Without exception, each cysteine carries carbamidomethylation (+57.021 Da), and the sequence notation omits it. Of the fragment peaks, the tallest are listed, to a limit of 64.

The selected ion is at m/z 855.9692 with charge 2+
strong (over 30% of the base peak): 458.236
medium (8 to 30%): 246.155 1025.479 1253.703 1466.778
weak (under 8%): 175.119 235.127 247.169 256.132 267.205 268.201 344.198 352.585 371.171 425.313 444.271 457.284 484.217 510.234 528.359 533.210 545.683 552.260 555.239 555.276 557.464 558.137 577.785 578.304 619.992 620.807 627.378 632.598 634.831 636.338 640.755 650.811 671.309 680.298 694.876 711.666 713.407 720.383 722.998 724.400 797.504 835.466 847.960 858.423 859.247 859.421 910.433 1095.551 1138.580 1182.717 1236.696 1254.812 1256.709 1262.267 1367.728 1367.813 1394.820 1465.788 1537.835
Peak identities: 175.119 = y1, 246.155 = y2, 458.236 = y4, 578.304 = y10²⁺, 634.831 = y11²⁺, 1367.728 = y12, 1466.778 = y13, 344.198 = b3, 797.504 = b7, 1253.703 = b11, 1465.788 = b13, 1025.479 = y9-NH3, 1138.580 = y10-NH3, 1236.696 = b11-NH3, 724.400 = b13-H2O²⁺, 425.313 = int(LVVL), 484.217 = int(RDPD)
ID: MLVVLLQANRDPDAR
Chance of being right: 99%
Elemental formula: C73H127N23O22S | Calculated mass: 1709.9247 Da | Precursor mass error: -0.5 ppm | Cleavages seen: 8 of 14 | Precursor neutral mass: 1709.924 Da | Order taken from the database: M1-L2, L6-Q7, A8-D11, P12-D13

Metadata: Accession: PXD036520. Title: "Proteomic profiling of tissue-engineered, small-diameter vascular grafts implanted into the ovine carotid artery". Sample species: Ovis aries. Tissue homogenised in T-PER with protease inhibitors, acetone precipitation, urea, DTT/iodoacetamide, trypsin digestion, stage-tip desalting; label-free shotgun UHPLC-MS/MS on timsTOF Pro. Digestion protease: trypsin. The instrument used was timsTOF Pro.